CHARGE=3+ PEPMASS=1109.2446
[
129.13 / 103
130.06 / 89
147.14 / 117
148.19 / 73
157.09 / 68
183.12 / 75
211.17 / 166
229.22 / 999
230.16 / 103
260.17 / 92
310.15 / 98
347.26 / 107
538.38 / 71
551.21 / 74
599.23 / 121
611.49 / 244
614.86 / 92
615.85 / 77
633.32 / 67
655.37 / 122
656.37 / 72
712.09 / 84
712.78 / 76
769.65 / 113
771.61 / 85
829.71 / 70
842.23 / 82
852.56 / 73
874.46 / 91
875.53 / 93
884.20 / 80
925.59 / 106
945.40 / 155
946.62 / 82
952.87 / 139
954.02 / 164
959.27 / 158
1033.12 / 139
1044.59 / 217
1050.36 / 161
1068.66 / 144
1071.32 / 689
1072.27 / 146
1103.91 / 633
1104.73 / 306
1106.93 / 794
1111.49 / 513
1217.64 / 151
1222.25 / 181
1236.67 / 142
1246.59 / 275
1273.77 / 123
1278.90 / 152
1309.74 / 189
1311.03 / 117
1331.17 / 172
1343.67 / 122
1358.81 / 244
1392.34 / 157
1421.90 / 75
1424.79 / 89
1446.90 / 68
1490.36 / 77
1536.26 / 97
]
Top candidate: DDRVFQLAVSDLSLNDDILQSEKITYSIK
Match probability: 0.99
Mods: none; Chemical formula: C146H237N37O51; Calculated mass: 3324.7089 Da; Precursor error: +0.9 ppm; Explained intensity: 32%; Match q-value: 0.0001; Protein match: Glutamate receptor ionotropic, delta-1 (Grid1, Q61627); Species: Mus musculus; Precursor neutral mass: 3324.712 Da; Order not shown by the fragments: D2-F5, Q6-L7, S10-D11, L12-S13, N15-D16, L19-Q20, S21-E22, K23-I24, T25-Y26
Peak labels: {"129.13": "y1-H2O", "147.14": "y1", "260.17": "y2", "347.26": "y3", "611.49": "y5", "633.32": "b5", "655.37": "y11++", "712.09": "y12++", "769.65": "y13++", "771.61": "b14-H2O++", "852.56": "y7", "874.46": "b7", "884.20": "y15++", "945.40": "b8", "952.87": "b17++", "1044.59": "b9", "1068.66": "y9", "1071.32": "y28+++", "1217.64": "y22-H2O++", "1246.59": "b11", "1309.74": "y11", "1446.90": "b13", "1490.36": "b26++"}

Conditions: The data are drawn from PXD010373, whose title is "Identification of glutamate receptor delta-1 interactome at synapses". The sample under study is from Mus musculus. Sample details: strain: Swiss; material: brain synaptic membrane fraction; time: postnatal day 15; extract: immunoprecipitation, on-bead tryptic digest. Cleavage enzyme: trypsin. Note that the data were acquired on Orbitrap Fusion Lumos with HCD fragmentation. Low-resolution MS/MS; allow 0.5 m/z on fragment masses.